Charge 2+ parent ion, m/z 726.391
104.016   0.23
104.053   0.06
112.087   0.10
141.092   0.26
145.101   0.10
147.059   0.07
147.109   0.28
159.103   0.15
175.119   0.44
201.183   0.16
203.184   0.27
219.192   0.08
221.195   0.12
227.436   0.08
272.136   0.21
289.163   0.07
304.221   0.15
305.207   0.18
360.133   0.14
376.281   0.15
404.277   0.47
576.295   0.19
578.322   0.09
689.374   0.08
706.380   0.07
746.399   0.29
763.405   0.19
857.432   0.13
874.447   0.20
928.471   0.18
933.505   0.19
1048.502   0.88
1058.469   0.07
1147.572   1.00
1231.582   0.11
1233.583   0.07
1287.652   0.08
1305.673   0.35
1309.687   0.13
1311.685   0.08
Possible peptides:
#1 [iTRAQ8plex]-VC[Propionamide]QGIGMVNR, strong, 90%
Modified residues: an iTRAQ 8-plex tag on the N-terminus and propionamide on C2; Formula: C53[13C]7H106N19[15N]O17S2; Calculated mass: 1450.7691 Da; Intensity explained: 49%; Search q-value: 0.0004; Observed mass: 1450.767 Da; Stretches of unproven order: M7-V8
Assignments: Imm-M at 104.053, Imm-R-NH3 at 112.087, y1 at 175.119, y2-NH3 at 272.136, y2 at 289.163, C[Propionamide]QG internal at 360.133, a1 at 376.281, b1 at 404.277, y5 at 576.295, b2 at 578.322, y6 at 689.374, b3 at 706.380, y7 at 746.399, b4 at 763.405, y8-NH3 at 857.432, y8 at 874.447, b6 at 933.505, y9 at 1048.502

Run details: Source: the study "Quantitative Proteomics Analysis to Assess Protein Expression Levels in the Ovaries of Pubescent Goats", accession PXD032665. Sampled organism(s): Capra hircus. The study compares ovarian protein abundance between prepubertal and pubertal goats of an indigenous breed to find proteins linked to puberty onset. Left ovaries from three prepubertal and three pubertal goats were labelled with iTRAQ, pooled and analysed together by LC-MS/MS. Sample conditions: strain: Anhui white goat; material: ovary; itraq mix: prepubertal and pubertal ovaries. Proteins were subjected to digestion with trypsin. The peptides were measured on Q Exactive HF.